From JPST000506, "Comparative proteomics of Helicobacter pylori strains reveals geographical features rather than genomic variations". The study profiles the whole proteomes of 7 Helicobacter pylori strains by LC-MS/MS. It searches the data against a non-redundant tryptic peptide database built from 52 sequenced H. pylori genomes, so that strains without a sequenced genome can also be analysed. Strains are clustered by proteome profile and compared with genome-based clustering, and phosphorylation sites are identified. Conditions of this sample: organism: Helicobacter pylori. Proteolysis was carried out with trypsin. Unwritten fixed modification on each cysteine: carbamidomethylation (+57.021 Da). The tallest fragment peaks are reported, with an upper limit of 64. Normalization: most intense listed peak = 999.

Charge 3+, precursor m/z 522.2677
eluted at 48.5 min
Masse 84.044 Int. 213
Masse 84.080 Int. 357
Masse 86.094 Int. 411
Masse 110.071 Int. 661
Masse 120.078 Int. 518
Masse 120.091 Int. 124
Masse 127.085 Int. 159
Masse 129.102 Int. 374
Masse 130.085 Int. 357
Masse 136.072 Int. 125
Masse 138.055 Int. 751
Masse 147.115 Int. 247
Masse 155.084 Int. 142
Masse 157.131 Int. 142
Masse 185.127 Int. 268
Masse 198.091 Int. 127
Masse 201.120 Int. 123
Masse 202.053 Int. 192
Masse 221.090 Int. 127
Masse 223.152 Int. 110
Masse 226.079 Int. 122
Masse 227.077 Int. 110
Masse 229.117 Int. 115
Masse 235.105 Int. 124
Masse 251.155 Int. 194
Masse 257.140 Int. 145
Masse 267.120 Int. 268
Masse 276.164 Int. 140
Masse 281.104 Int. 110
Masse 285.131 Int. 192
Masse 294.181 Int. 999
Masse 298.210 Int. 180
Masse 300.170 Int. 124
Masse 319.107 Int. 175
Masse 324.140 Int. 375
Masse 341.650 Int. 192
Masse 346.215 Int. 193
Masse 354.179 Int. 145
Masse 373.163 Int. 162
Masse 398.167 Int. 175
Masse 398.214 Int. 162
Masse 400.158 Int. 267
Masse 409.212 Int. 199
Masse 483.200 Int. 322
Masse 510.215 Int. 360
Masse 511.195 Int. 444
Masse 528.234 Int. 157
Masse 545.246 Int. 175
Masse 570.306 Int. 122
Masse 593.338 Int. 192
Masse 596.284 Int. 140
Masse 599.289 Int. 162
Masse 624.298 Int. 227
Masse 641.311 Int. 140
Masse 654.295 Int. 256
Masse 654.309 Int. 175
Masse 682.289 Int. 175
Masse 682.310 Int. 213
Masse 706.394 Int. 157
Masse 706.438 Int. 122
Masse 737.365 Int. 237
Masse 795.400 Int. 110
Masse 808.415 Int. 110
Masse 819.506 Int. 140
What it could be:
1) AM[Oxidation]QDFHLIALDFK: 90%
Calculated mass: 1563.7756 Da
Bonds covered: 5 of 12
From protein: Heme oxygenase HugZ (hugZ, O25087)
Taxon: Helicobacter pylori
Neutral mass: 1563.781 Da
Peak annotations:
Masse 84.044 Int. 213 ?
Masse 84.080 Int. 357 imm. K-NH3
Masse 86.094 Int. 411 imm. L/I
Masse 110.071 Int. 661 imm. H
Masse 120.078 Int. 518 ?
Masse 120.091 Int. 124 ?
Masse 127.085 Int. 159 ?
Masse 129.102 Int. 374 ?
Masse 130.085 Int. 357 y1-NH3
Masse 136.072 Int. 125 ?
Masse 138.055 Int. 751 ?
Masse 147.115 Int. 247 y1
Masse 155.084 Int. 142 b2-CH4SO
Masse 157.131 Int. 142 ?
Masse 185.127 Int. 268 ?
Masse 198.091 Int. 127 ?
Masse 201.120 Int. 123 ?
Masse 202.053 Int. 192 ?
Masse 221.090 Int. 127 ?
Masse 223.152 Int. 110 ?
Masse 226.079 Int. 122 ?
Masse 227.077 Int. 110 ?
Masse 229.117 Int. 115 ?
Masse 235.105 Int. 124 ?
Masse 251.155 Int. 194 ?
Masse 257.140 Int. 145 ?
Masse 267.120 Int. 268 ?
Masse 276.164 Int. 140 ?
Masse 281.104 Int. 110 ?
Masse 285.131 Int. 192 ?
Masse 294.181 Int. 999 y2
Masse 298.210 Int. 180 ?
Masse 300.170 Int. 124 ?
Masse 319.107 Int. 175 ?
Masse 324.140 Int. 375 ?
Masse 341.650 Int. 192 ?
Masse 346.215 Int. 193 ?
Masse 354.179 Int. 145 ?
Masse 373.163 Int. 162 ?
Masse 398.167 Int. 175 ?
Masse 398.214 Int. 162 ?
Masse 400.158 Int. 267 ?
Masse 409.212 Int. 199 y3
Masse 483.200 Int. 322 ?
Masse 510.215 Int. 360 ?
Masse 511.195 Int. 444 ?
Masse 528.234 Int. 157 ?
Masse 545.246 Int. 175 ?
Masse 570.306 Int. 122 ?
Masse 593.338 Int. 192 y5
Masse 596.284 Int. 140 ?
Masse 599.289 Int. 162 ?
Masse 624.298 Int. 227 ?
Masse 641.311 Int. 140 ?
Masse 654.295 Int. 256 ?
Masse 654.309 Int. 175 ?
Masse 682.289 Int. 175 ?
Masse 682.310 Int. 213 ?
Masse 706.394 Int. 157 ?
Masse 706.438 Int. 122 ?
Masse 737.365 Int. 237 ?
Masse 795.400 Int. 110 ?
Masse 808.415 Int. 110 ?
Masse 819.506 Int. 140 y7